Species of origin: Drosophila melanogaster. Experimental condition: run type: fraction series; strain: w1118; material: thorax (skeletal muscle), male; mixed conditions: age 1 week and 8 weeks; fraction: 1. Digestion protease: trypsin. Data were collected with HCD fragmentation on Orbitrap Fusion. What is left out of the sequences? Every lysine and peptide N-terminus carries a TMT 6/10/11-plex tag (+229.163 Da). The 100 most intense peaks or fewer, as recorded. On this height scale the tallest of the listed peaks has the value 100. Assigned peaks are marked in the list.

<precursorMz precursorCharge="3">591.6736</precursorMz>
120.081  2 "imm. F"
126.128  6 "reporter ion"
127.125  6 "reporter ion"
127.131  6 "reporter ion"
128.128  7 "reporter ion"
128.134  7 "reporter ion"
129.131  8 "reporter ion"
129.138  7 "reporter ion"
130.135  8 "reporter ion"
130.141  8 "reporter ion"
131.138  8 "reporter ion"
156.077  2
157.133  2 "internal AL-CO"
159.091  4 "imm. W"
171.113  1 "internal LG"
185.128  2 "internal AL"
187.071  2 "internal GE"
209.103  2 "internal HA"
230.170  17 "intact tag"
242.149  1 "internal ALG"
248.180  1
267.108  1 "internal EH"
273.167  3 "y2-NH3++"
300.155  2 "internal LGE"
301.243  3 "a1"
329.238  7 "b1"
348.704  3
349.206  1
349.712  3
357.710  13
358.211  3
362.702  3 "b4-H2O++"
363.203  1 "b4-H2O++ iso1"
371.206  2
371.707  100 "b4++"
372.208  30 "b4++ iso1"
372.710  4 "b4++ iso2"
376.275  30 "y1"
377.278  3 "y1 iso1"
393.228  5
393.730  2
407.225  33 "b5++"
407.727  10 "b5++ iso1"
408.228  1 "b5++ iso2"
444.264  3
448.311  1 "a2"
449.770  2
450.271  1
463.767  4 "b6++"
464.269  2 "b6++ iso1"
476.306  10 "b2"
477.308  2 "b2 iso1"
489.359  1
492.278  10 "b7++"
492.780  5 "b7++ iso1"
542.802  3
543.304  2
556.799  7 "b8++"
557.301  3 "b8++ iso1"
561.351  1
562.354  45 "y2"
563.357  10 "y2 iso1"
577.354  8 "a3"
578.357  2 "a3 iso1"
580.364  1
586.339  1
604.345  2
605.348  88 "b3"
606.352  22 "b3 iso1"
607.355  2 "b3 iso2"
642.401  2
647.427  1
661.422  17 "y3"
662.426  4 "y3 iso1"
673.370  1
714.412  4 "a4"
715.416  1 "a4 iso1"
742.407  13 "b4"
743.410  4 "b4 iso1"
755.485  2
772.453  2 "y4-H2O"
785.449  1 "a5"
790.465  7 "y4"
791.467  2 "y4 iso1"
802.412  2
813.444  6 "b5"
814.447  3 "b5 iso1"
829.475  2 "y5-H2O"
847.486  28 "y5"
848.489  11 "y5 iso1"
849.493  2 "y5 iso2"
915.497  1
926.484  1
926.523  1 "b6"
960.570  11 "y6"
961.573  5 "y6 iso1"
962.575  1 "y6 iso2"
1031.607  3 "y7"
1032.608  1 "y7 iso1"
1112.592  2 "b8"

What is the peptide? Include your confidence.
VFEHALGEVWK
Assignment confidence: 0.99

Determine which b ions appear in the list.
b1, b2, b3, b4, b5, b6, b7 and b8.

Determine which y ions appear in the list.
y1, y2, y3, y4, y5, y6 and y7.

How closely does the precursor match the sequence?
Calculated m/z: 591.6748; error: -2.1 ppm.